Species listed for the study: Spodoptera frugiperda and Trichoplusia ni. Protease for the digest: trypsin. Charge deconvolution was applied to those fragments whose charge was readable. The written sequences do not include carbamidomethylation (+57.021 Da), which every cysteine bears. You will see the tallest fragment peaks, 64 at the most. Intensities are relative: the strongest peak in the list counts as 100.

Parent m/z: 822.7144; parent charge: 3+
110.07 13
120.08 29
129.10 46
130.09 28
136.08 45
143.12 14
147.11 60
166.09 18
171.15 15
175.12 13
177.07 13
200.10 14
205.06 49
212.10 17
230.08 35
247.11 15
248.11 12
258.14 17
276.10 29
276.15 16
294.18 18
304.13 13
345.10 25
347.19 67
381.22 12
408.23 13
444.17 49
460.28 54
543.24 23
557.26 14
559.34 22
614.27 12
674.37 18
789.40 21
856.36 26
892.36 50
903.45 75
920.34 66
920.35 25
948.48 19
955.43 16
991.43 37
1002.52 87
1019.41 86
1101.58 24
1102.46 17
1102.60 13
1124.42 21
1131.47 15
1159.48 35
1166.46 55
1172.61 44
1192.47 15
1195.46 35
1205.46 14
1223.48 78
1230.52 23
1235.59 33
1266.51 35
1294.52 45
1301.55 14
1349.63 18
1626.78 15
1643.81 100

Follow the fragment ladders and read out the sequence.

At charge 3+, a precursor m/z of 822.7144 gives a neutral mass of 2465.121 Da.

y ladder, starting at 19.018 for water plus a proton, read from the C-terminus:
y1 147.11: +128.09 = K
y2 276.15: +129.04 = E
y3 347.19: +71.04 = A
y4 460.28: +113.09 = L/I
y5 559.34: +99.06 = V
y6 674.37: +115.03 = D
y7 789.40: +115.03 = D
y8 903.45: +114.05 = N
y9 1002.52: +99.07 = V
y10 1101.58: +99.06 = V
y11 1172.61: +71.03 = A
Delta (MH+ - last y): 1293.52 = a gap (residues unknown)

b series from the N-terminal end, starting value H+ (1.007):
b 920.35: +919.34 = a gap (residues unknown)
b 1019.41: +99.06 = V
b 1166.46: +147.05 = M(+15.99)
b 1223.48: +57.02 = G
b 1294.52: +71.04 = A

The steps fix (919.34 Da)VM(ox)GAAVVNDDVLAEK, where a mass stands for residues that they leave open. I and L are not distinguished.

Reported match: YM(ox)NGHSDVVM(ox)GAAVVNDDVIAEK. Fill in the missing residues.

YM(ox)NGHSDV weighs 919.349, for the gap of 919.34.
Its calculated mass is 2465.120 Da, and the precursor gives 2465.121.

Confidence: confident
Interpreted peaks: [(147.11, "y1"), (276.15, "y2"), (347.19, "y3"), (460.28, "y4"), (559.34, "y5"), (674.37, "y6"), (789.40, "y7"), (903.45, "y8"), (1002.52, "y9"), (1101.58, "y10"), (1172.61, "y11"), (920.35, "b8"), (1019.41, "b9"), (1166.46, "b10"), (1223.48, "b11"), (1294.52, "b12"), (129.10, "y1-H2O"), (130.09, "y1-NH3"), (258.14, "y2-H2O"), (856.36, "b8-CH4SO"), (955.43, "b9-CH4SO"), (1102.46, "b10-CH4SO"), (1159.48, "b11-CH4SO"), (1205.46, "b11-H2O"), (1230.52, "b12-CH4SO"), (1301.55, "b13-CH4SO"), (892.36, "a8"), (991.43, "a9"), (177.07, "int M(ox)G-CO"), (200.10, "int GAA"), (205.06, "int M(ox)G"), (247.11, "int VM(ox)"), (276.10, "int M(ox)GA"), (304.13, "int VM(ox)G"), (345.10, "int NDD"), (444.17, "int VNDD"), (110.07, "imm(H)"), (136.08, "imm(Y)")]